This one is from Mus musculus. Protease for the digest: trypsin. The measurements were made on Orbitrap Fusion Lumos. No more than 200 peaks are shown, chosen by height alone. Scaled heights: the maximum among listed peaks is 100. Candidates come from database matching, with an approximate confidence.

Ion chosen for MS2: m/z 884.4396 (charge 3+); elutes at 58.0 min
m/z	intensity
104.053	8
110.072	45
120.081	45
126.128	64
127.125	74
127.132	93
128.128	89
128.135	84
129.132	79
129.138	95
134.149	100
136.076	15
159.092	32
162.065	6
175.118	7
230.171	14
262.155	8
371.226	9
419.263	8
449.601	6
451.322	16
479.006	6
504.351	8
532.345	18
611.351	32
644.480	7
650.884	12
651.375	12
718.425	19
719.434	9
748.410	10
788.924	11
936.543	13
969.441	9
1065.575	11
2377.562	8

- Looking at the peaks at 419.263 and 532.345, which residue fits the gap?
  A difference of 113.082 is observed; it matches leucine or isoleucine (L/I), residue mass 113.084.

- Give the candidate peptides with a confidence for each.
  - [+304.2071]-NIWFAEFWEDNFHC[+57.0215]K[+304.2071] | 99%

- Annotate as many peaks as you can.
  451.322 (y1) | 611.351 (y2) | 748.410 (y3) | 419.263 (b1) | 532.345 (b2) | 718.425 (b3) | 936.543 (b5) | 1065.575 (b6) | 504.351 (a2) | 110.072 (immonium H) | 120.081 (immonium F) | 159.092 (immonium W) | 126.128 (reporter) | 127.125 (reporter) | 127.132 (reporter) | 128.128 (reporter) | 128.135 (reporter) | 129.132 (reporter) | 129.138 (reporter) | 134.149 (reporter) | 719.434 (b3 isotope)

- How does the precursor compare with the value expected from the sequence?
  The mass error is +1.7 ppm, as the calculated m/z is 884.4381.